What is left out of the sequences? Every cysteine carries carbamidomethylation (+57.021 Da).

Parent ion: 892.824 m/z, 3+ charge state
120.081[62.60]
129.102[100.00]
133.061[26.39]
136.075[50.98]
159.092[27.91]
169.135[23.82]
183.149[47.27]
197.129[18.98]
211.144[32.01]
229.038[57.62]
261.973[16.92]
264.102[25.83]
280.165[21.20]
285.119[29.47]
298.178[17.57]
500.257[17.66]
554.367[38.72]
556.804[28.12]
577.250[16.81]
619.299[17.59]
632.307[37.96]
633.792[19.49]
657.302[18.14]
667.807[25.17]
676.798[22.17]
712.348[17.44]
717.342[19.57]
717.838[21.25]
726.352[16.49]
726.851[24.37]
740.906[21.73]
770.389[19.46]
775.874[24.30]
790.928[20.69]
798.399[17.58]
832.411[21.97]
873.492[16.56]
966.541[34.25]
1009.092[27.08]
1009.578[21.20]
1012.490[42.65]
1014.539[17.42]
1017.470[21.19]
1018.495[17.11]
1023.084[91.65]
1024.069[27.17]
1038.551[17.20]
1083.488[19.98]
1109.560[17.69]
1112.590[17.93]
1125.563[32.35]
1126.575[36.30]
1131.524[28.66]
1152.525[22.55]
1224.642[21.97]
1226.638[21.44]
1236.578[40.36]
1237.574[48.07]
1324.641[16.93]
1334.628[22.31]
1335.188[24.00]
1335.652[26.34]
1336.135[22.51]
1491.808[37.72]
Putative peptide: KAAAVLPVLDLAQRQNGWLPISAMN
How sure: strong
Molecular formula: C120H198N34O33S | Calculated monoisotopic mass: 2675.4581 Da | Bonds covered: 6 of 24 | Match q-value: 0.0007 | Residues whose order the peaks leave open: K1-L6, P7-G17, P20-A23
Peak annotations: 133.06 (y1), 159.09 (immonium W), 264.10 (y2), 554.37 (b6), 632.31 (y6), 873.49 (b17++), 966.54 (b18++), 1023.08 (b19++)
Further peaks fit a co-eluting peptide: KRMPCAEDYLSVVLNQLCVLHE [z=3] - 285.12 (y2), 657.30 (y5), 770.39 (y6), 1012.49 (y8), 1224.64 (y10)

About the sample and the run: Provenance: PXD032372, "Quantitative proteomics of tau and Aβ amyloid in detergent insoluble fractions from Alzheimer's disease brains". The specimen is from Homo sapiens. Experimental condition: material: frontal cortex; clinical group: Alzheimer's disease. Proteins were cut into peptides with Lys-N. Fragment spectra were generated by HCD and measured on Orbitrap Eclipse.